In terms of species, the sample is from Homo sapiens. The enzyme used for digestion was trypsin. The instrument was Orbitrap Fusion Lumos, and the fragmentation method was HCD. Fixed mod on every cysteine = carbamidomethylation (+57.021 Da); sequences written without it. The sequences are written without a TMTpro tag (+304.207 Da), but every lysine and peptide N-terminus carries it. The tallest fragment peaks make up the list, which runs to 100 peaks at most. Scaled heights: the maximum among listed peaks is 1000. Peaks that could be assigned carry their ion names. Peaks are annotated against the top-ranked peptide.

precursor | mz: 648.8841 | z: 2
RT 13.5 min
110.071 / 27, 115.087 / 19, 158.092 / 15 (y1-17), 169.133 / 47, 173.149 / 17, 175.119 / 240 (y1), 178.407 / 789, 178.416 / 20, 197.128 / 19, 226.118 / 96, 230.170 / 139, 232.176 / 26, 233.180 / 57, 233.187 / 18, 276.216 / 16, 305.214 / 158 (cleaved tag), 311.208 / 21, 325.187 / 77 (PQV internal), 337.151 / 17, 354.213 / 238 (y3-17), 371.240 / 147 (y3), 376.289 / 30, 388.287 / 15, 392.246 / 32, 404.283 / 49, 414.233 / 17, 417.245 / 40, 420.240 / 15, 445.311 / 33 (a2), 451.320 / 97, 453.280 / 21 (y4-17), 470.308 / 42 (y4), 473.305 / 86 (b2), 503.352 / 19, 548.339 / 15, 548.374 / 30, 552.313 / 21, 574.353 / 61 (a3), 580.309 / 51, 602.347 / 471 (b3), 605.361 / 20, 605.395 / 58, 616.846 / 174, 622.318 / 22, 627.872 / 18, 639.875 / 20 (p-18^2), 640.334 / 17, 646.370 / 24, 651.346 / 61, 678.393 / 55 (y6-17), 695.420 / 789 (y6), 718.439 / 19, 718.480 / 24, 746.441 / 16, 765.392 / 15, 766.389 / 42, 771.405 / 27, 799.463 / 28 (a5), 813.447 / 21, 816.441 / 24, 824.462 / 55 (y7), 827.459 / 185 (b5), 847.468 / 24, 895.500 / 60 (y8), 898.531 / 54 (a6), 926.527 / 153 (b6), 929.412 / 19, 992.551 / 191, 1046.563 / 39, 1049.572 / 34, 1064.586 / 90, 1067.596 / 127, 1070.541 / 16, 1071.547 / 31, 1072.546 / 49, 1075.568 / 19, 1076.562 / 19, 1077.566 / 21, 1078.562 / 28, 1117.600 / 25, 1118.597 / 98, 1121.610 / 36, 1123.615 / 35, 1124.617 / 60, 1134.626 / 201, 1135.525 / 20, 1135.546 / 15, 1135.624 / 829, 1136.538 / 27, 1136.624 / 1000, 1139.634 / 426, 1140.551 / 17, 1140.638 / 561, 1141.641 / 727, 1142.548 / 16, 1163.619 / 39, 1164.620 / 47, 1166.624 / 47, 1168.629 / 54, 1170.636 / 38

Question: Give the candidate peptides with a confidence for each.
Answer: PAEPQVPVR
Reliability: 99%

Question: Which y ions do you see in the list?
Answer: y1, y3, y4, y6, y7 and y8.